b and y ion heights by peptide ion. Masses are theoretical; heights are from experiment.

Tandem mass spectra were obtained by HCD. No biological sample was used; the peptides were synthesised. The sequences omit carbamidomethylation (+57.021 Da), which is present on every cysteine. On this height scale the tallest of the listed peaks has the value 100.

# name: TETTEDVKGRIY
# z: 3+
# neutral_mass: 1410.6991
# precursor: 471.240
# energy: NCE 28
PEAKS
(182.081,2) [y1],(231.098,17) [b2],(318.695,3) [y5++],
(332.145,2) [b3],(368.229,16) [y6++],(425.743,3) [y7++],
(490.264,6) [y8++],(508.288,12) [y4],(540.788,14) [y9++],
(591.312,100) [y10++],(636.383,9) [y5],(655.833,18) [y11++],
(735.451,5) [y6],(850.478,4) [y7],(979.521,4) [y8]

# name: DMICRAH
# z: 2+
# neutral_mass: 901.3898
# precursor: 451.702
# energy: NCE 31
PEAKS
(156.077,40) [y1],(227.114,5) [y2],(247.075,31) [b2],
(272.126,7) [y4++],(328.668,19) [y5++],(383.215,12) [y3],
(394.189,9) [y6++],(543.246,98) [y4],(656.330,100) [y5],
(676.291,15) [b5],(747.328,8) [b6]

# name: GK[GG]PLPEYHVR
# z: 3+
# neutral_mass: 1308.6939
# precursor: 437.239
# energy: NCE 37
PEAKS
(175.119,15) [y1],(206.127,4) [y3++],(274.187,7) [y2],
(287.658,3) [y4++],(300.167,8) [b2],(304.182,1) [b5++],
(352.180,1) [y5++],(400.706,35) [y6++],(411.246,13) [y3],
(457.248,2) [y7++],(510.303,2) [b4],(574.310,42) [y4],
(703.352,27) [y5],(800.405,100) [y6],(913.489,5) [y7],
(1010.542,1) [y8]

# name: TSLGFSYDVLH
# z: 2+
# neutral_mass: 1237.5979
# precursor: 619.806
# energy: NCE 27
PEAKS
(156.077,29) [y1],(189.087,46) [b2],(269.161,21) [y2],
(302.171,5) [b3],(359.193,15) [b4],(368.229,8) [y3],
(440.714,9) [y7++],(483.256,12) [y4],(506.261,4) [b5],
(525.766,20) [y9++],(569.282,2) [y10++],(646.320,22) [y5],
(733.352,62) [y6],(880.420,34) [y7],(937.441,100) [y8],
(1050.526,27) [y9],(1137.557,3) [y10]

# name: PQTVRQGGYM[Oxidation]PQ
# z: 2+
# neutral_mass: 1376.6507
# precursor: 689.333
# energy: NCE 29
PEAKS
(147.076,8) [y1],(226.119,13) [b2],(244.129,100) [y2],
(327.166,5) [b3],(391.165,5) [y3],(494.254,7) [b9++],
(567.772,20) [b10++],(582.336,5) [b5],(710.394,4) [b6],
(987.501,13) [b9],(1134.536,66) [b10],(1152.547,14) [y10]

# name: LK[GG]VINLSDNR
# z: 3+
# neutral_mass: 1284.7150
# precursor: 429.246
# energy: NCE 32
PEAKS
(175.119,15) [y1],(289.162,83) [y2],(356.229,14) [b2],
(404.189,48) [y3],(455.298,30) [b3],(491.221,100) [y4],
(568.382,15) [b4],(604.305,25) [y5],(682.425,20) [b5],
(718.348,11) [y6],(831.432,3) [y7]

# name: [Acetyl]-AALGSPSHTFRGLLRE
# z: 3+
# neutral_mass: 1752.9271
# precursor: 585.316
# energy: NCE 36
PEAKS
(185.092,15) [b2],(298.176,7) [b3],(355.198,5) [b4],
(496.288,2) [y8++],(564.817,3) [y9++],(587.351,2) [y5],
(608.333,4) [y10++],(656.860,35) [y11++],(700.376,16) [y12++],
(728.886,100) [y13++],(785.428,17) [y14++],(820.947,5) [y15++]

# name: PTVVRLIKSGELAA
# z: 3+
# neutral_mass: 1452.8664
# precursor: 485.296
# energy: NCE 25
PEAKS
(161.092,64) [y2],(199.108,27) [b2],(454.308,18) [b8++],
(578.856,9) [y11++],(590.856,36) [b11++],(628.390,73) [y12++],
(647.398,73) [b12++],(678.914,100) [y13++],(682.917,45) [b13++],
(779.514,27) [b7]

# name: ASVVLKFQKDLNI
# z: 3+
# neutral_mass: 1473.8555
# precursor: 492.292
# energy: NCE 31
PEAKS
(132.102,41) [y1],(159.076,100) [b2],(246.145,53) [y2],
(258.145,18) [b3],(357.213,18) [b4],(503.290,68) [y8++],
(559.832,57) [y9++],(602.351,44) [y5],(609.366,64) [y10++],
(658.900,35) [y11++],(730.409,16) [y6],(745.461,14) [b7],
(873.519,22) [b8],(877.478,79) [y7],(1005.573,38) [y8]

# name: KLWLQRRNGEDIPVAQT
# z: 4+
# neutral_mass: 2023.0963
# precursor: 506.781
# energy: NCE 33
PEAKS
(120.066,55) [y1],(242.186,1) [b2],(248.124,5) [y2],
(466.253,68) [b11+++],(503.948,46) [b12+++],(536.299,34) [b13+++],
(569.321,2) [b14+++],(593.000,1) [b15+++],(641.362,2) [b10++],
(698.876,86) [b11++],(755.418,100) [b12++],(803.944,3) [b13++],
(853.478,31) [b14++],(888.997,10) [b15++]

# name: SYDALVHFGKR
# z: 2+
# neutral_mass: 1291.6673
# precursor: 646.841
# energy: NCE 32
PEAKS
(175.119,31) [y1],(251.103,25) [b2],(303.214,2) [y2],
(322.685,11) [y5++],(360.235,19) [y3],(366.130,62) [b3],
(372.219,8) [y6++],(428.761,8) [y7++],(437.167,39) [b4],
(464.280,28) [y8++],(507.304,35) [y4],(521.793,23) [y9++],
(550.251,16) [b5],(603.325,11) [y10++],(644.363,100) [y5],
(649.319,5) [b6],(743.431,75) [y6],(786.378,6) [b7],
(856.515,31) [y7],(927.552,21) [y8],(933.446,4) [b8],
(990.468,1) [b9],(1042.579,43) [y9],(1118.563,3) [b10]

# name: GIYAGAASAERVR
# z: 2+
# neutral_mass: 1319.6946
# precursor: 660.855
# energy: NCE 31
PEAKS
(171.113,12) [b2],(175.119,100) [y1],(274.187,15) [y2],
(334.176,56) [b3],(394.722,9) [y7++],(405.213,15) [b4],
(430.241,10) [y8++],(430.288,46) [y3],(458.752,23) [y9++],
(494.270,45) [y10++],(533.272,14) [b6],(575.802,62) [y11++],
(604.309,66) [b7],(717.400,27) [y6],(788.437,33) [y7],
(859.474,17) [y8],(891.421,9) [b10],(916.496,45) [y9],
(987.533,21) [y10],(1047.522,20) [b11],(1146.590,32) [b12]

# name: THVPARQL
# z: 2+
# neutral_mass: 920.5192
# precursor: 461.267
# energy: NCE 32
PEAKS
(132.102,1) [y1],(239.114,70) [b2],(338.182,28) [b3],
(410.743,3) [y7++],(584.352,100) [y5],(683.420,40) [y6]